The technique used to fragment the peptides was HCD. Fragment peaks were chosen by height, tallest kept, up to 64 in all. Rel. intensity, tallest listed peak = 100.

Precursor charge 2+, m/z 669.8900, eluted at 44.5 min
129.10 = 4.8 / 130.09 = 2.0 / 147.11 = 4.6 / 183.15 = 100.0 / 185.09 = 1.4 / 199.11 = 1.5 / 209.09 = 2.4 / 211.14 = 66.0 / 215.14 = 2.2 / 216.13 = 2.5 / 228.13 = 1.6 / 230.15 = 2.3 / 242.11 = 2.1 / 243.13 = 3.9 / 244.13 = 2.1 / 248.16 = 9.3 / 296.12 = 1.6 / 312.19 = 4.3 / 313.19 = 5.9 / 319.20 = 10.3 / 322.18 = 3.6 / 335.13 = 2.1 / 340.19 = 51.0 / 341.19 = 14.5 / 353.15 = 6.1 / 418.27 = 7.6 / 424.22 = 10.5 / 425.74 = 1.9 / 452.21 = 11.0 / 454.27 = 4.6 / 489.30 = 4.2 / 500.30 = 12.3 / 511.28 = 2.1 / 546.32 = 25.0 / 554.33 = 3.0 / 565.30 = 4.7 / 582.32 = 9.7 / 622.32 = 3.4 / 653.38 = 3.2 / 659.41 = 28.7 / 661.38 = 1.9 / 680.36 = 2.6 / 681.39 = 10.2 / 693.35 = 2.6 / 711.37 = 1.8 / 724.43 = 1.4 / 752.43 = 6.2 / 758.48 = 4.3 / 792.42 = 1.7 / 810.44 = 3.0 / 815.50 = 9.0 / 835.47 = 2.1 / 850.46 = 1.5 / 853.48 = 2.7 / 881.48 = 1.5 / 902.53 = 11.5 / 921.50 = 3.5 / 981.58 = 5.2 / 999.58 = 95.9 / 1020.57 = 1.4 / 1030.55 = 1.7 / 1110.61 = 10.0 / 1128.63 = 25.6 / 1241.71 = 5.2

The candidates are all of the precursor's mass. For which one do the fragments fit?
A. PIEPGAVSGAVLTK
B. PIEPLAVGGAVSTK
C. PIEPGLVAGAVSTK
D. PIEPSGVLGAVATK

D, which is PIEPSGVLGAVATK.

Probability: 90%
Ions assigned: 147.11 y1; 248.16 y2; 319.20 y3; 418.27 y4; 489.30 y5; 546.32 y6; 659.41 y7; 758.48 y8; 815.50 y9; 902.53 y10; 999.58 y11; 500.30 y11^2; 1128.63 y12; 1241.71 y13; 211.14 b2; 340.19 b3; 680.36 b7; 850.46 b9; 921.50 b10; 1020.57 b11; 129.10 y1-18; 130.09 y1-17; 230.15 y2-18; 981.58 y11-18; 1110.61 y12-18; 322.18 b3-18; 183.15 a2; 312.19 a3; 185.09 internal PS; 215.14 internal IE-28; 228.13 internal GAV; 242.11 internal PSG; 243.13 internal IE; 244.13 internal SGV; 454.27 internal PSGVL; 511.28 internal PSGVLG